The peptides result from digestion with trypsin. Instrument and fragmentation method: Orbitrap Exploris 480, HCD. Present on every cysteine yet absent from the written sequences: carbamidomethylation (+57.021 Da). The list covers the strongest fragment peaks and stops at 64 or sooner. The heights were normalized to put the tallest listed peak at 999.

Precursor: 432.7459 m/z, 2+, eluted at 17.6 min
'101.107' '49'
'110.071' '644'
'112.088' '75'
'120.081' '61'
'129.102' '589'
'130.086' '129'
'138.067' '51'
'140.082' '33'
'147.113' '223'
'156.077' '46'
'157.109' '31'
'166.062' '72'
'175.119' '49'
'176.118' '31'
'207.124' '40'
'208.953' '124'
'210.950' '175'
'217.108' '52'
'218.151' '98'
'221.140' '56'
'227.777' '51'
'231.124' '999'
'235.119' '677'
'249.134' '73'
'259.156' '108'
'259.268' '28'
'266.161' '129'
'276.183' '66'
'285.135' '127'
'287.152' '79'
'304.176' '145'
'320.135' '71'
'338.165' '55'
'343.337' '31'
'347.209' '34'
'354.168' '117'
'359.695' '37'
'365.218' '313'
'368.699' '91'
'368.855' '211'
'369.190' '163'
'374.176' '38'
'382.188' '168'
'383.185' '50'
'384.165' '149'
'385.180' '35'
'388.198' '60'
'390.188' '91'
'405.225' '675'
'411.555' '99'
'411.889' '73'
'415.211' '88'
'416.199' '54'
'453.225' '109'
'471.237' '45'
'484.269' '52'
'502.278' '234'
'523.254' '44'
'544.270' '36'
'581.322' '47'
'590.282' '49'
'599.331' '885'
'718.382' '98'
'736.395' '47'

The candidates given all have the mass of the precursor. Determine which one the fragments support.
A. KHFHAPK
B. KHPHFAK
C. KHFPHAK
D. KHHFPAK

B.

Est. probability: 0.99
Fragment annotation: 101.11 -> a1 | 110.07 -> H immonium | 120.08 -> F immonium | 129.10 -> y1-H2O | 130.09 -> y1-NH3 | 147.11 -> y1 | 218.15 -> y2 | 249.13 -> b2-NH3 | 266.16 -> b2 | 347.21 -> y3-H2O | 359.70 -> b6 2+ | 365.22 -> y3 | 368.70 -> y6 2+ | 382.19 -> int PHF | 453.23 -> int PHFA | 484.27 -> y4-H2O | 502.28 -> y4 | 599.33 -> y5 | 718.38 -> b6 | 736.40 -> y6